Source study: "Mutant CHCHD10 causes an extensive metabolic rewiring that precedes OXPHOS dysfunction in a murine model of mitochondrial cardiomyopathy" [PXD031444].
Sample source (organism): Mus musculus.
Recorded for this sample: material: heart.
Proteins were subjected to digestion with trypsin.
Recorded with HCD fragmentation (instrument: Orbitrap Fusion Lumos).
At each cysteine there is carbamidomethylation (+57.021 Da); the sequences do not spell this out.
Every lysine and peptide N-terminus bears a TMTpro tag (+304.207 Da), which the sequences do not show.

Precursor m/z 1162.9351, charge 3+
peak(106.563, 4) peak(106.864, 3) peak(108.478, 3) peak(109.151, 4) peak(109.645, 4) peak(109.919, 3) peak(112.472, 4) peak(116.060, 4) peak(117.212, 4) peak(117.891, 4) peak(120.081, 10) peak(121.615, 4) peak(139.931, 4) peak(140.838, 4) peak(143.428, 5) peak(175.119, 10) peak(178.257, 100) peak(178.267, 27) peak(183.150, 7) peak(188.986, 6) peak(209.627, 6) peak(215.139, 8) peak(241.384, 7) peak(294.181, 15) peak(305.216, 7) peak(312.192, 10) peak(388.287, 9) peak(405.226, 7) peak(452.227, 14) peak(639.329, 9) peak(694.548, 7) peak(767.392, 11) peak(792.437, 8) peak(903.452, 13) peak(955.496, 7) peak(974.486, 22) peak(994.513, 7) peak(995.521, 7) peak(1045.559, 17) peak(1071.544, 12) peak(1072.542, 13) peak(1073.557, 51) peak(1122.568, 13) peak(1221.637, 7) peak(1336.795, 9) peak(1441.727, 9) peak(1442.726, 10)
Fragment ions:
ion	m/z
y1 +R	175.119
y3 +MV	405.226
y5 +YA	639.329
y6 +Q	767.392
y8 +QV	994.513
y9 +Q	1122.568
y10 +V	1221.637
y12 +GY	1441.727
b5	903.452
b5^2	452.227
b6 +A	974.486
b7 +V	1073.557
a7	1045.559
int. PLT-H2O	294.181
int. PLT	312.192
immonium F	120.081
tag ion	305.216
y8 M+1	995.521
y12 M+1	1442.726
Peptide matches:
* TH(ox)TQDAVPLTLGQEFSGYVQQVQYAMVR (confidence 35%)
* other (confidence 65%)
Measured neutral mass: 3485.783 Da